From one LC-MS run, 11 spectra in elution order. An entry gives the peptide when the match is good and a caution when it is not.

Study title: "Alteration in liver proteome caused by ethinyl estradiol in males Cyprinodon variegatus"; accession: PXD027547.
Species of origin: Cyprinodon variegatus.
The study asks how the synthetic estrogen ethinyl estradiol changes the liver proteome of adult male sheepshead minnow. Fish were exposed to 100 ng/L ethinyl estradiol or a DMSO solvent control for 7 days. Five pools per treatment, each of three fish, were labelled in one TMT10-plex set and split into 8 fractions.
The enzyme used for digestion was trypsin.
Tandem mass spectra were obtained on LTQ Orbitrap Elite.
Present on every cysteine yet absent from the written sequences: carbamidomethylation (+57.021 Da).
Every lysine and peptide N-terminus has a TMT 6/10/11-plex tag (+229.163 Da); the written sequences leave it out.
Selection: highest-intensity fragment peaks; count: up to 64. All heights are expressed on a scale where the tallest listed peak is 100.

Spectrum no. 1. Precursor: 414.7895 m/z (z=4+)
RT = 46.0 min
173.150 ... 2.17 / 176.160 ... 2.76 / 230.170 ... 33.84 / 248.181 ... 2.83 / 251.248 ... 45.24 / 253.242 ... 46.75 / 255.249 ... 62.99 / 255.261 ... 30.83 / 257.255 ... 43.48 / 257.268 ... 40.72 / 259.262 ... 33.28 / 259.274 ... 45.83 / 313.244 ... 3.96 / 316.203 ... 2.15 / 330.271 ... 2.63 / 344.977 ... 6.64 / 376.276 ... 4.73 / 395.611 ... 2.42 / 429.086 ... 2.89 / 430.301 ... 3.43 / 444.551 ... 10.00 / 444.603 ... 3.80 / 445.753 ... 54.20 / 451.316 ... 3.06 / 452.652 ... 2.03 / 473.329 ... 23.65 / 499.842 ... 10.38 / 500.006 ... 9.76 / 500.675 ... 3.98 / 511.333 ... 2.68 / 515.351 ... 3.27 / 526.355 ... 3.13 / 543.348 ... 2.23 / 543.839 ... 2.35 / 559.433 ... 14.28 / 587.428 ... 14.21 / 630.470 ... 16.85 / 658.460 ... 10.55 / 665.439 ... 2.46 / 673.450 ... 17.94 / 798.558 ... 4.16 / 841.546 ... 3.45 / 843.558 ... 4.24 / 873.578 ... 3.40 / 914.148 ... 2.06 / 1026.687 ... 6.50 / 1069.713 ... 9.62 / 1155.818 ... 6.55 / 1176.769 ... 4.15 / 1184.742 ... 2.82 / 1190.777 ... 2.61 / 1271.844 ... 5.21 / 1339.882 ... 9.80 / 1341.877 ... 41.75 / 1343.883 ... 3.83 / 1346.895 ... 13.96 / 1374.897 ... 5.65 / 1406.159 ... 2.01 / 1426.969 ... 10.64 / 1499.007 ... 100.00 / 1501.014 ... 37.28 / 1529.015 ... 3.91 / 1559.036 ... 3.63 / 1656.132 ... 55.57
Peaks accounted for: 376.28 (y1), 473.33 (y2), 451.32 (y4^2), 499.84 (y5^2), 1069.71 (y6), 587.43 (b1), 658.46 (b2), 559.43 (a1), 630.47 (a2), 1656.13 (p), 230.17 (cleaved tag)
Best candidate: KAPAKPK - very likely, 90%
Theoretical neutral mass: 1655.1269 Da; Source protein: Ribosomal protein L4 (A0A3Q2DTL6); Taxon: Cyprinodon variegatus; Observed mass: 1655.129 Da

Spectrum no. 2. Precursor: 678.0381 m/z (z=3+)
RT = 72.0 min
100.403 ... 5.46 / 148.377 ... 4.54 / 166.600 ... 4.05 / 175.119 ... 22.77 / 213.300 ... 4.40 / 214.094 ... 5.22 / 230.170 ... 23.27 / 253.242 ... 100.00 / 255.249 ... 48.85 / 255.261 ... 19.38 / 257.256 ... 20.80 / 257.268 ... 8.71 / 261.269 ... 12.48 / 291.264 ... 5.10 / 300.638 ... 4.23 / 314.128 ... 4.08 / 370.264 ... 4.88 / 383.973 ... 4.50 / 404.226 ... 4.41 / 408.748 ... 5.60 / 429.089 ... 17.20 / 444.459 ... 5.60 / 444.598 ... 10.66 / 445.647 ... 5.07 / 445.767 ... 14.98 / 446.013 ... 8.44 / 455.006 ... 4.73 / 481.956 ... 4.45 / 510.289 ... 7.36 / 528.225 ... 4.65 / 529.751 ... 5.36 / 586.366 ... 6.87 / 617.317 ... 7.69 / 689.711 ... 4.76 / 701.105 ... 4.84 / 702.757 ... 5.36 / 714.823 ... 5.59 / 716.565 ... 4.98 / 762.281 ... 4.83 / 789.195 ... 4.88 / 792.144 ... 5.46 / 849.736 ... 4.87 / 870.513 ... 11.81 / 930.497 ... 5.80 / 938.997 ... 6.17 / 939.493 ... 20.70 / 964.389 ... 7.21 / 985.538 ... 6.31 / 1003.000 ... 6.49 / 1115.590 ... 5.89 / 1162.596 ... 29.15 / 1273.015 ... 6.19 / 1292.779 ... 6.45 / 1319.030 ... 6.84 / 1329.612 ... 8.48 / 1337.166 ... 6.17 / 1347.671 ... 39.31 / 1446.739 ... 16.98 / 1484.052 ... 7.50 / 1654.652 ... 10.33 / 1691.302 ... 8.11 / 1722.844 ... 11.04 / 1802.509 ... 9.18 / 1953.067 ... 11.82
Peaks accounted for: 175.12 (y1), 586.37 (y5), 870.51 (y8), 985.54 (y9), 1162.60 (b6), 617.32 (b7^2), 1347.67 (b8), 1446.74 (b9), 230.17 (cleaved tag)
Best candidate: NKGCEDANVQLAVR - very likely, 90%
Theoretical neutral mass: 2031.0937 Da; Source protein: protein-glutamine gamma-glutamyltransferase (A0A3Q2CZ39); Taxon: Cyprinodon variegatus; Observed mass: 2031.092 Da

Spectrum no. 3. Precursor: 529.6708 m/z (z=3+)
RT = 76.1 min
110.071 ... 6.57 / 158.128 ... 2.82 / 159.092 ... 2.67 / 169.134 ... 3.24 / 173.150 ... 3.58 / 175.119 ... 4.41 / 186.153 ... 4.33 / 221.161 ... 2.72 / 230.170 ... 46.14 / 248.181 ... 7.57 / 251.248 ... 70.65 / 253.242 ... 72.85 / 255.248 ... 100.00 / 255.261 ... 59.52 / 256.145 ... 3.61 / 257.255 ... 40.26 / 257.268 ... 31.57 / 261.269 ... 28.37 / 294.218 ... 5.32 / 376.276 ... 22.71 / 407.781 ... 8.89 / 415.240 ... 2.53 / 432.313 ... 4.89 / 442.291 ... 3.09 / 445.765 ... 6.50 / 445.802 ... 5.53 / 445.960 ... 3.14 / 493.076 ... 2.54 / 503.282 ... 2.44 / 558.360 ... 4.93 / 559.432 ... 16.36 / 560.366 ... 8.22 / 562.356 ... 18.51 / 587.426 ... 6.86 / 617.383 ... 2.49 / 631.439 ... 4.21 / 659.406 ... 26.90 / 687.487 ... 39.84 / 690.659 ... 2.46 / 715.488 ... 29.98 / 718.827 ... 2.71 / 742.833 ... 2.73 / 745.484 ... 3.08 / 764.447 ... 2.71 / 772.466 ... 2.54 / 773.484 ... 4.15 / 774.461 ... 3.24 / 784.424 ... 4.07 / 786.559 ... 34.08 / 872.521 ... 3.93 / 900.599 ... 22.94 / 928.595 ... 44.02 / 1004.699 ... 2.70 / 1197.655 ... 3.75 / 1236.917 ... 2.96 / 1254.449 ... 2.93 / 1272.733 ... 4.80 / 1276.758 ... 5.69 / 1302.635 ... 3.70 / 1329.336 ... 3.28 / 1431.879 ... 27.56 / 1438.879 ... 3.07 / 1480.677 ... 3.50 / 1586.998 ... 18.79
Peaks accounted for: 376.28 (y1), 562.36 (y2), 659.41 (y3), 872.52 (y5), 587.43 (b1), 294.22 (b1^2), 715.49 (b2), 407.78 (b3^2), 928.60 (b4), 559.43 (a1), 687.49 (a2), 786.56 (a3), 900.60 (a4), 1587.00 (p), 159.09 (W immonium), 230.17 (cleaved tag)
Best candidate: KQVNPWK - near certain, 98%
Theoretical neutral mass: 1585.9913 Da; Source protein: Propionyl-CoA carboxylase beta chain, mitochondrial (A0A3Q2DBE6); Taxon: Cyprinodon variegatus; Observed mass: 1585.991 Da

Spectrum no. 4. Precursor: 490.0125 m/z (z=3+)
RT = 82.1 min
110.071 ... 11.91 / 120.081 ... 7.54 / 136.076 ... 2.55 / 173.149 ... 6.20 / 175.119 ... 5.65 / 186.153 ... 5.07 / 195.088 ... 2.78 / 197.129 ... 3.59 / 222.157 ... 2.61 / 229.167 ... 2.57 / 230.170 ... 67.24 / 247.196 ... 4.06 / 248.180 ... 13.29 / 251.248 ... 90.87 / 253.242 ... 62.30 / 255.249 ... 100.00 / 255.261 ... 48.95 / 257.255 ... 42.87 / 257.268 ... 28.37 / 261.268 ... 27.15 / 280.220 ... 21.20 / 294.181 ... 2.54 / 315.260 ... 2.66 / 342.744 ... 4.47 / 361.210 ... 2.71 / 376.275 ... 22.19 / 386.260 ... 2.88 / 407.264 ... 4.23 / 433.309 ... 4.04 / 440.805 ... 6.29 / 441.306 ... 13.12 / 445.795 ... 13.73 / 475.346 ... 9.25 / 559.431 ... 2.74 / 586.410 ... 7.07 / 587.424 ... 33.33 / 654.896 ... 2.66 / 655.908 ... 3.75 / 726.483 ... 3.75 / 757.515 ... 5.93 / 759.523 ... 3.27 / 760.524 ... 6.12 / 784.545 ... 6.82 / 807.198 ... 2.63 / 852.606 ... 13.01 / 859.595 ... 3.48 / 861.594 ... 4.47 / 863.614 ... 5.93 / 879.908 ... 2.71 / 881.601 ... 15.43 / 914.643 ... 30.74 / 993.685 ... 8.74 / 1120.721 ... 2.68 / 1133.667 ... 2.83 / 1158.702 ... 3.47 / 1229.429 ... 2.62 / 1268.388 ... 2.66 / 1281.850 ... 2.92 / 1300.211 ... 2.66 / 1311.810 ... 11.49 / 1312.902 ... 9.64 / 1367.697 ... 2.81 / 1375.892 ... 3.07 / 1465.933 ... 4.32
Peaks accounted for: 376.28 (y1), 475.35 (y2), 784.55 (y5), 881.60 (y6), 441.31 (y6^2), 587.42 (b1), 342.74 (b2^2), 440.81 (b4^2), 993.69 (b5), 559.43 (a1), 230.17 (cleaved tag)
Best candidate: KPPVLVK - very likely, 90%
Theoretical neutral mass: 1467.0157 Da; Source protein: Dihydroorotate dehydrogenase (quinone), mitochondrial (A0A3Q2D4I3); Taxon: Cyprinodon variegatus; Observed mass: 1467.016 Da

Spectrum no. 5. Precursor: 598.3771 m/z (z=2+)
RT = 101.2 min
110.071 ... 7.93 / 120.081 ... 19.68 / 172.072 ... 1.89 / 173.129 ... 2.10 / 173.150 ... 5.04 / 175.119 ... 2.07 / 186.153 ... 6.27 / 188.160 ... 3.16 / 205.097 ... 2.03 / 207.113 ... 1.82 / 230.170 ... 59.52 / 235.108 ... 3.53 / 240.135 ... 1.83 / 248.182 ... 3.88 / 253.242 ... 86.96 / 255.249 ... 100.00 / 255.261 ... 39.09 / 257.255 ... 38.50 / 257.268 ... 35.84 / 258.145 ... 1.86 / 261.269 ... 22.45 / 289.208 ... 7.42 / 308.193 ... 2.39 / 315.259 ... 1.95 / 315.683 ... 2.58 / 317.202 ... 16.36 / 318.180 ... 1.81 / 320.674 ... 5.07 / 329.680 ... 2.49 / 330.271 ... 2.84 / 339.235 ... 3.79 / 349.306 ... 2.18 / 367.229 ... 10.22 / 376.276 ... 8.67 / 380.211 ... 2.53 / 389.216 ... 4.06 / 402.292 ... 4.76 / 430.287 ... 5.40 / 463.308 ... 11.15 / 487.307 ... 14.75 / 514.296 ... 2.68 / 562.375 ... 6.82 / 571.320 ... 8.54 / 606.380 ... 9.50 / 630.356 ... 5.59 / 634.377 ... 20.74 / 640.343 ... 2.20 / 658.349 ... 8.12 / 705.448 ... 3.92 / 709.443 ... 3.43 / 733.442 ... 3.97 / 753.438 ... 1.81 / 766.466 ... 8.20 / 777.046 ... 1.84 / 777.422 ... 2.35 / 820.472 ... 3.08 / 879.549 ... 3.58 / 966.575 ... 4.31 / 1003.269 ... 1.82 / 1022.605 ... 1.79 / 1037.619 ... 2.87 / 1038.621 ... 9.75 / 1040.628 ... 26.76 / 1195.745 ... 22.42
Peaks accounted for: 376.28 (y1), 463.31 (y2), 562.38 (y3), 709.44 (y4), 766.47 (y5), 879.55 (y6), 317.20 (b1), 430.29 (b2), 487.31 (b3), 634.38 (b4), 733.44 (b5), 820.47 (b6), 289.21 (a1), 402.29 (a2), 606.38 (a4), 705.45 (a5), 1195.75 (p), 120.08 (F immonium), 230.17 (cleaved tag)
Best candidate: SLGFVSK - near certain, 99%
Theoretical neutral mass: 1194.7378 Da; Observed mass: 1194.740 Da

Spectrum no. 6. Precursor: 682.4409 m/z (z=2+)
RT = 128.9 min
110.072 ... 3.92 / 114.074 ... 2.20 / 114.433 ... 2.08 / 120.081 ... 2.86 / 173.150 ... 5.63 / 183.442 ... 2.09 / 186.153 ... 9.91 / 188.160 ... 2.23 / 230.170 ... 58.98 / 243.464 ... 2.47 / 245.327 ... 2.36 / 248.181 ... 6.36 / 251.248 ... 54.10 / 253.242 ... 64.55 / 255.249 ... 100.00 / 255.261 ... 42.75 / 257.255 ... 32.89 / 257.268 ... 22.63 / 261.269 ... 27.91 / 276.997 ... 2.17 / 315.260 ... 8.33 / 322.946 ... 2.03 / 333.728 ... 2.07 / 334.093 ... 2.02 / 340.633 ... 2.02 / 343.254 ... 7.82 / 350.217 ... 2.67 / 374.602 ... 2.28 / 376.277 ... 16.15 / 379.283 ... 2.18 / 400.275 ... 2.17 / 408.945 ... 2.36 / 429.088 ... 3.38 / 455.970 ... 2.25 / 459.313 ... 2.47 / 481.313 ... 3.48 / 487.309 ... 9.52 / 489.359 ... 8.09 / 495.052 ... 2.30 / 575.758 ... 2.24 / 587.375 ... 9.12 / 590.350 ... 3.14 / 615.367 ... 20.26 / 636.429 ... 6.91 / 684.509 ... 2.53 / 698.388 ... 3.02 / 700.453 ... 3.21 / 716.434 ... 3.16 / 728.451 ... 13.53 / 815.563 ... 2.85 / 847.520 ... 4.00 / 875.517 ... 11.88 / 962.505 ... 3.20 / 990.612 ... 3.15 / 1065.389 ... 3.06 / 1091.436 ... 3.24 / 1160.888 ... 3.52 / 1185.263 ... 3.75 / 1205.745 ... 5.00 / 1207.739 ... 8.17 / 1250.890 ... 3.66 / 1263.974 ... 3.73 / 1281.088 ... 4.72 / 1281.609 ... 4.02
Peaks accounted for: 376.28 (y1), 489.36 (y2), 636.43 (y3), 343.25 (b1), 400.28 (b2), 487.31 (b3), 615.37 (b4), 728.45 (b5), 875.52 (b6), 315.26 (a1), 459.31 (a3), 587.38 (a4), 700.45 (a5), 847.52 (a6), 120.08 (F immonium), 230.17 (cleaved tag)
Best candidate: LGSQLFIK - very likely, 95%
Theoretical neutral mass: 1362.8641 Da; Observed mass: 1362.867 Da

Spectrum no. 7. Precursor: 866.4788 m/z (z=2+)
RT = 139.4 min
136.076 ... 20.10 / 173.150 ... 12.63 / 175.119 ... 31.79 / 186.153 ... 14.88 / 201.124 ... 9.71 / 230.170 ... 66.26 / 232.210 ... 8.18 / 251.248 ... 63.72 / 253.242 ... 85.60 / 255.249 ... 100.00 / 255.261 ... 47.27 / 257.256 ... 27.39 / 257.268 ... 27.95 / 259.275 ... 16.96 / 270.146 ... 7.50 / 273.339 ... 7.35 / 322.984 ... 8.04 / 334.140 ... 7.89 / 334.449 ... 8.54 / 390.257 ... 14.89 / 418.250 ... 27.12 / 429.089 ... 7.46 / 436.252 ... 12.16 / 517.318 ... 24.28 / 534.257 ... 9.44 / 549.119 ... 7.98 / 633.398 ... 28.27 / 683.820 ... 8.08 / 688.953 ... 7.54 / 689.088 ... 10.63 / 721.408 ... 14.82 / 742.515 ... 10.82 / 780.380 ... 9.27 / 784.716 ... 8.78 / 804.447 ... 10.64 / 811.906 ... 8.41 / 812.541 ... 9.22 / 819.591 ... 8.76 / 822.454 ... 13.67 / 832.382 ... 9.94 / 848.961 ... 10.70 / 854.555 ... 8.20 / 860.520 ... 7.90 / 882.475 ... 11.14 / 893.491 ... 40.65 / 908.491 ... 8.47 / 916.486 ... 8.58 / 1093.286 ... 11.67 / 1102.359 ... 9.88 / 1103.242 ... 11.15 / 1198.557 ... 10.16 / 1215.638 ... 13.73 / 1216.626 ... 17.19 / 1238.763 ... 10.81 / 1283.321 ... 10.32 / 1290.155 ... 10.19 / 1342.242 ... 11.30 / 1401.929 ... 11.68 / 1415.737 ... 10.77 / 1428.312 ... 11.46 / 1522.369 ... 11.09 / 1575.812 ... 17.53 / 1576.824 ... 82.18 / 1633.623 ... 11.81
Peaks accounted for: 175.12 (y1), 1215.64 (y11), 418.25 (b2), 517.32 (b3), 721.41 (b5), 822.45 (b6), 893.49 (b7), 804.45 (b6-H2O), 390.26 (a2), 136.08 (Y immonium), 230.17 (cleaved tag)
Best candidate: STVFGTALSYTSLR - near certain, 99%
Theoretical neutral mass: 1730.9406 Da; Source protein: Terpene cyclase/mutase family member (A0A3Q2GRI9); Taxon: Cyprinodon variegatus; Observed mass: 1730.943 Da

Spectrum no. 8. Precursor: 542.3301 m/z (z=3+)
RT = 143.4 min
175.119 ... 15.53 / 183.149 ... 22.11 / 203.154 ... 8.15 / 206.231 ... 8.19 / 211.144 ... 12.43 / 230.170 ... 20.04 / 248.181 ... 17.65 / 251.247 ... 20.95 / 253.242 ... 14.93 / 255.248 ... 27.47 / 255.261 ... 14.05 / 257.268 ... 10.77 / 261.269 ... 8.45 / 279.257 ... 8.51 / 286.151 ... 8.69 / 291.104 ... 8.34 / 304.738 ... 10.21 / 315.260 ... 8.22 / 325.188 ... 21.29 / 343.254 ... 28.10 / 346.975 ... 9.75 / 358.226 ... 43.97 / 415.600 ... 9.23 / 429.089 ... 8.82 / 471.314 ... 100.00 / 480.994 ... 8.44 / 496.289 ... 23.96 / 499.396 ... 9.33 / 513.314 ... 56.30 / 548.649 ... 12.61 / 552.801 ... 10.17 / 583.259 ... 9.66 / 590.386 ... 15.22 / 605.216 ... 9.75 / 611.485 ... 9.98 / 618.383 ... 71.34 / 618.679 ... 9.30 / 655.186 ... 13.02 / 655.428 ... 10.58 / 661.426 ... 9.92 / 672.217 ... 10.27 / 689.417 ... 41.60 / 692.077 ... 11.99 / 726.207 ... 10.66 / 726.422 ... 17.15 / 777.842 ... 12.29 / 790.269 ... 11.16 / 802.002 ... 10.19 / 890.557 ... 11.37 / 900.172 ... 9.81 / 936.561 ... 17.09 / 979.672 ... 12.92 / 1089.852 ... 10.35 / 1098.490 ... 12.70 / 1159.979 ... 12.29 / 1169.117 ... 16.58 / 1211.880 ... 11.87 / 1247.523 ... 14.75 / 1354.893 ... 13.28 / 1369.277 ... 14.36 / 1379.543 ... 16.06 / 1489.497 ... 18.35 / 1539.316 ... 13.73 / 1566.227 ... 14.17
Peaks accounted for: 175.12 (y1), 513.31 (y4), 726.42 (y6), 936.56 (y8), 343.25 (b1), 471.31 (b2), 618.38 (b3), 689.42 (b4), 286.15 (y2-NH3), 496.29 (y4-NH3), 315.26 (a1), 590.39 (a3), 661.43 (a4), 325.19 (int PLN), 230.17 (cleaved tag)
Best candidate: IQFAPLNVPLQR - near certain, 99%
Theoretical neutral mass: 1623.9664 Da; Source protein: 2-acylglycerol O-acyltransferase 2-A-like (A0A3Q2E194); Taxon: Cyprinodon variegatus; Observed mass: 1623.968 Da

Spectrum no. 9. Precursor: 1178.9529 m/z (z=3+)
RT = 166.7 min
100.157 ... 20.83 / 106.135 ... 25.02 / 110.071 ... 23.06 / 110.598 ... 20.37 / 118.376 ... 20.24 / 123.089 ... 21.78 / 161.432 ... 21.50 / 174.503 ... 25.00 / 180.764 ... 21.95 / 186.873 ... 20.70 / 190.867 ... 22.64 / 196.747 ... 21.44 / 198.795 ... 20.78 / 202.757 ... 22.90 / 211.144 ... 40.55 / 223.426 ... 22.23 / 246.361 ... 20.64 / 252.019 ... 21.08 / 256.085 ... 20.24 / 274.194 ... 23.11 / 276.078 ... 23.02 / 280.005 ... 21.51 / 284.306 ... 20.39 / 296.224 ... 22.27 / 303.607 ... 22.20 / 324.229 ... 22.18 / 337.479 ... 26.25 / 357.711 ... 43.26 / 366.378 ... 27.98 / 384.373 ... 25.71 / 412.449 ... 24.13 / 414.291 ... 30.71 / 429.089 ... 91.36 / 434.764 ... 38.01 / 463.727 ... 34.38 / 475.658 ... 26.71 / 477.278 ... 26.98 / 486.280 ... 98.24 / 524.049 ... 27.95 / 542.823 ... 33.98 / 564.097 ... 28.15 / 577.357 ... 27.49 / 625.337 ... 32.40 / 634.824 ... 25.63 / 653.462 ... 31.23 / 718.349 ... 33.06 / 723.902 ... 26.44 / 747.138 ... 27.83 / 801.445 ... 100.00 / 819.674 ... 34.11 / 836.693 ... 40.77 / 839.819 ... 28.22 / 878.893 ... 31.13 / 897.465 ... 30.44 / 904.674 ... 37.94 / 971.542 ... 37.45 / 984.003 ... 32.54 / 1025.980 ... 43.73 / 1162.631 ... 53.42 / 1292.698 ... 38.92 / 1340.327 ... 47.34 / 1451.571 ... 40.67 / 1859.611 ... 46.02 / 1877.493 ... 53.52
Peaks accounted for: 414.29 (b2), 577.36 (b3), 357.71 (b4^2), 801.45 (b5), 971.54 (b7), 486.28 (b7^2), 542.82 (b8^2), 477.28 (b7-H2O^2), 324.23 (int IPI), 110.07 (H immonium)
Best candidate: AIYHSLGLTGIPIINVNNNCSTGSTALFMAR - toss-up, 60%
Observed mass: 3533.837 Da

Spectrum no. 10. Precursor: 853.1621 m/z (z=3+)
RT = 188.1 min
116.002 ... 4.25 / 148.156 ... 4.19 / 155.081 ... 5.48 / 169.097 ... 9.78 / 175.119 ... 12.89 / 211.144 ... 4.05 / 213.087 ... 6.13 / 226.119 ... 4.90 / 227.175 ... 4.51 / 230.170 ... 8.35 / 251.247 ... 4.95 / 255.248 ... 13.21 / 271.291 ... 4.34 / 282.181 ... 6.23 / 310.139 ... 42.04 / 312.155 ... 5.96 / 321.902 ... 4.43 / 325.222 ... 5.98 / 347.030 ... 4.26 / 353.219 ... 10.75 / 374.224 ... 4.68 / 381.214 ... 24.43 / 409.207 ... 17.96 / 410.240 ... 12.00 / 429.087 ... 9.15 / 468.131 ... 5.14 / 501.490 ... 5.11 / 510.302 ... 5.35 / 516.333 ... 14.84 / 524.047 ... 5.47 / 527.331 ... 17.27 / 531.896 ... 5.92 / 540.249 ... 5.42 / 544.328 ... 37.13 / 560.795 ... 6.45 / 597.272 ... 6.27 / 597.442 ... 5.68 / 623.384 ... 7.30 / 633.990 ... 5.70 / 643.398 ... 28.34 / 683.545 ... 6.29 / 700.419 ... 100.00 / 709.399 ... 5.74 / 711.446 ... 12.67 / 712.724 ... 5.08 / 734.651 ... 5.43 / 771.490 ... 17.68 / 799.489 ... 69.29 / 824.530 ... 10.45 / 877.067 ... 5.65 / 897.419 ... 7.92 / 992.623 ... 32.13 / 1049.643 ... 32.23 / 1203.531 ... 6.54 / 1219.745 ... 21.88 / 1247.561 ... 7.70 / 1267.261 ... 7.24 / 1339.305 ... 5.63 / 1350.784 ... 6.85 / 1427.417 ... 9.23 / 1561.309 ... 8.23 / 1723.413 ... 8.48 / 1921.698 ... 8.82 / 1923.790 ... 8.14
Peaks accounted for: 175.12 (y1), 527.33 (y5), 711.45 (y7), 824.53 (y8), 992.62 (y10), 1049.64 (y11), 1219.75 (y13), 1350.78 (y14), 374.22 (b2), 544.33 (b4), 643.40 (b5), 700.42 (b6), 799.49 (b7), 510.30 (y5-NH3), 623.38 (y6-NH3), 516.33 (a4), 771.49 (a7), 155.08 (int GP), 169.10 (int PA), 211.14 (int IP), 213.09 (int PD), 226.12 (int GPA), 282.18 (int PAL), 310.14 (int PPD), 312.16 (int PDV), 353.22 (int VGVP), 409.21 (int VPPD), 540.25 (int PPDVM), 597.27 (int PPDVMG), 230.17 (cleaved tag)
Best candidate: GSAVVGVPPDVMGIGPALAIPAALR - near certain, 99%
Theoretical neutral mass: 2556.4665 Da; Source protein: Acetyl-CoA acyltransferase 1 (A0A3Q2CLQ9); Taxon: Cyprinodon variegatus; Observed mass: 2556.464 Da

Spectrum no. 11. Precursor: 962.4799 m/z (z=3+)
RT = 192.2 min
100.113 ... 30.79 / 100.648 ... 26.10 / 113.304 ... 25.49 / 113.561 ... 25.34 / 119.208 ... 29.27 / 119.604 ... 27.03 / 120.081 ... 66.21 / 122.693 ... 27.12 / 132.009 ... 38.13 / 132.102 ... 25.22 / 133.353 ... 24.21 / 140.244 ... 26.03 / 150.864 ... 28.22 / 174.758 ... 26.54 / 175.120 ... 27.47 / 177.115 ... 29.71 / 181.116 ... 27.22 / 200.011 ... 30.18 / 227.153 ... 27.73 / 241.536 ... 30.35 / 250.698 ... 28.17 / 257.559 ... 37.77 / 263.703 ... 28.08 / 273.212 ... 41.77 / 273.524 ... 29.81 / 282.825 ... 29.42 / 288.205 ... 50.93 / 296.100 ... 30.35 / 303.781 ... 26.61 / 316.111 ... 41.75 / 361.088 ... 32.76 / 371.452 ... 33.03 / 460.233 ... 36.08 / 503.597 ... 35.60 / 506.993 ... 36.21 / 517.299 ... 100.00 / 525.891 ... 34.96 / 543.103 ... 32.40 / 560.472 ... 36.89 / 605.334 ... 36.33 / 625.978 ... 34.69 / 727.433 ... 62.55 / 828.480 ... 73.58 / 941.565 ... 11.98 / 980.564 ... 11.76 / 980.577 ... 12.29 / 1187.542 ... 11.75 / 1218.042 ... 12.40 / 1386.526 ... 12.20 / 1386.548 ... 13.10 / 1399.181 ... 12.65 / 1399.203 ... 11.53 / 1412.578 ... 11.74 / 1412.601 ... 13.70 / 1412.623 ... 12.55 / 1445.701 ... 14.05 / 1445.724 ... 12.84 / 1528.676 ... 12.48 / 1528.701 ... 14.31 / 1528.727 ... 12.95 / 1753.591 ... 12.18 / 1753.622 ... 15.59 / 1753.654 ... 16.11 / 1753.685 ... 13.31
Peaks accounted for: 175.12 (y1), 288.21 (y2), 1412.60 (y12), 517.30 (b2), 727.43 (b4), 828.48 (b5), 941.57 (b6), 120.08 (F immonium)
Best candidate: TWPITLFSGAGLGMAYANCQNDLR - very likely, 90%
Theoretical neutral mass: 2884.4203 Da; Source protein: MICOS complex subunit MIC10 (A0A3Q2G8G7); Taxon: Cyprinodon variegatus; Observed mass: 2884.418 Da